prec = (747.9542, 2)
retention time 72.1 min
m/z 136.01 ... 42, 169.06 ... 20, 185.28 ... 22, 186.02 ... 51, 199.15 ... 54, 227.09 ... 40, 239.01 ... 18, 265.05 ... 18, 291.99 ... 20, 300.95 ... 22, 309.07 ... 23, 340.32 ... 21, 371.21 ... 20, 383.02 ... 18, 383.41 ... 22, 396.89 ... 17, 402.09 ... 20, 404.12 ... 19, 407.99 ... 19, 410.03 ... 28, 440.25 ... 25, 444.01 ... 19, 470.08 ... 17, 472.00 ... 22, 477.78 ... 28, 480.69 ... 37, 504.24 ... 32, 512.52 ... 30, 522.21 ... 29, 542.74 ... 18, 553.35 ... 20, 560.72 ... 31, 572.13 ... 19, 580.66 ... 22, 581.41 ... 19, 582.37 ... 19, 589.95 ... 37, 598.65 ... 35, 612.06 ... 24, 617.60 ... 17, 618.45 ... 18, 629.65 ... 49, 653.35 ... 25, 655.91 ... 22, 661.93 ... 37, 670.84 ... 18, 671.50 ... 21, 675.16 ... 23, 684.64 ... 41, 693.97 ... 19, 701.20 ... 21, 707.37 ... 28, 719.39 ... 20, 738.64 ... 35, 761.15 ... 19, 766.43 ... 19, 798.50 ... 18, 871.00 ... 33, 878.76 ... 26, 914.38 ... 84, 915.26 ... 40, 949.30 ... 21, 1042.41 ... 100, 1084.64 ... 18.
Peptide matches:
1. LILLGAPGAGKGTQAK (90%)
Modified residues: none
Elemental formula: C67H119N19O19
Theoretical neutral mass: 1493.8930 Da
Mass error: +0.6 ppm
Matched intensity: 24%
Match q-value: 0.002
Source protein: Adenylate kinase (adk, Q0KE20)
Location: 3-18
Measured neutral mass: 1493.894 Da
Fragment ions: 504.24 y5, 914.38 y10, 1042.41 y12 +GA, 227.09 b2 +LI, 340.32 b3 +L, 199.15 a2, 553.35 a6, 738.64 precursor-H2O 2+, 915.26 y10 isotope

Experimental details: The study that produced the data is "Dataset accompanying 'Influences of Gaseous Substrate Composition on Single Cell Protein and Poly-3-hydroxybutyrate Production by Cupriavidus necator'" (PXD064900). The biological source of the sample is Cupriavidus necator H16. Cell lysis and trypsin digestion by pressure cycling; nanoLC 240 min on Ultimate 3000 with Orbitrap Fusion Lumos, data-dependent OT-IT acquisition; label-free quantification in Proteome Discoverer. Conditions of this sample: strain: H16 (ATCC 17699); material: cell pellet; medium: defined minimal medium DSM 55 modified. The digestion used trypsin. Spectrometer: Orbitrap Fusion Lumos. Low-resolution MS/MS; allow 0.5 m/z on fragment masses.